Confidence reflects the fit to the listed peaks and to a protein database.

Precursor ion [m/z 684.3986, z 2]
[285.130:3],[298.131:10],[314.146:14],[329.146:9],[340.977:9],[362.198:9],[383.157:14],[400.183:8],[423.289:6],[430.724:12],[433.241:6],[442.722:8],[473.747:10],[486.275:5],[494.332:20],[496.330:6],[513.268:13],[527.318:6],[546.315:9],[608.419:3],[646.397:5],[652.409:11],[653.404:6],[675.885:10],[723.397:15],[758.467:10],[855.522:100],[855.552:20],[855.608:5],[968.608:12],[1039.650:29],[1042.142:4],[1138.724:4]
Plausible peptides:
1. DNVALPLVLAGTGK (0.99)
Modified residues: none
Bond coverage: 9 of 13
Protein: Maltose/maltodextrin transport ATP-binding protein malK (malK, A0A0H3C9U1)
Protein positions: 88-101
Neutral mass: 1366.783 Da
Stretches of unproven order: D1-N2, G11-K14
What each peak is:
855.522: y9
1039.650: y11
494.332: internal-PLVLA
723.397: b7
383.157: b4-17
513.268: b5
968.608: y10
758.467: y8
675.885: prec-17^2+
362.198: y4
546.315: y6
329.146: b3
400.183: b4
433.241: y5
1138.724: y12

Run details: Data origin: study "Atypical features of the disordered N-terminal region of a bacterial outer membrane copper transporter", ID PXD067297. Origin (species): Caulobacter vibrioides NA1000. The sample was digested using trypsin. MS/MS acquired on timsTOF Pro.